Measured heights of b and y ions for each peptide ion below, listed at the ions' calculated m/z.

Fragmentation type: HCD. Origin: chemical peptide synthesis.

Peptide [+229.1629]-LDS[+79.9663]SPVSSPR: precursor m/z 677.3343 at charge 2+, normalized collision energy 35
175.119 / 70 (y1), 272.172 / 49 (y2)
343.254 / 50 (b1), 359.204 / 23 (y3)
446.236 / 19 (y4), 458.281 / 100 (b2)
545.304 / 16 (y5), 642.357 / 53 (y6)
729.389 / 61 (y7), 896.387 / 13 (y8)
908.433 / 6 (b6)

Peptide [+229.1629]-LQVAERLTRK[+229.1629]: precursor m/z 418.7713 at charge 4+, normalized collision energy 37
301.541 / 11 (y5+++), 317.216 / 4 (y3++)
343.254 / 58 (b1), 373.758 / 12 (y4++)
376.276 / 54 (y1), 443.944 / 9 (y9+++)
463.785 / 7 (b6++), 471.313 / 100 (b2)
516.330 / 7 (y6++), 551.848 / 10 (y7++)
570.381 / 24 (b3), 570.851 / 6 (b8++)
601.383 / 8 (y8++), 641.418 / 9 (b4)
648.901 / 6 (b9++), 665.412 / 10 (y9++)

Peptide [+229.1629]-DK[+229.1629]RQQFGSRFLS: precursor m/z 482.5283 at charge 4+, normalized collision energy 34
106.050 / 28 (y1), 219.134 / 7 (y2)
286.857 / 19 (b3+++), 329.543 / 12 (b4+++)
345.197 / 61 (b1), 351.731 / 19 (b2++)
372.229 / 16 (b5+++), 429.782 / 28 (b3++)
440.259 / 9 (b7+++), 469.270 / 21 (b8+++)
493.811 / 39 (b4++), 521.304 / 11 (b9+++)
522.303 / 16 (y4), 528.305 / 100 (y11+++)
609.336 / 9 (y5), 666.357 / 51 (y6)
813.425 / 21 (y7), 941.484 / 4 (y8)
1069.542 / 4 (y9)

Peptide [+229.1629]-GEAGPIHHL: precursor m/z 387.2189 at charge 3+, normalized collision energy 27
132.102 / 5 (y1), 203.614 / 2 (y3++)
269.161 / 39 (y2), 287.192 / 6 (b1)
308.682 / 55 (y5++), 337.193 / 24 (y6++)
372.711 / 4 (y7++), 406.220 / 39 (y3)
416.234 / 80 (b2), 446.248 / 6 (b7++)
487.271 / 48 (b3), 514.777 / 5 (b8++)
519.304 / 20 (y4), 544.293 / 100 (b4)
616.357 / 23 (y5), 673.378 / 8 (y6)
754.430 / 5 (b6), 891.489 / 5 (b7)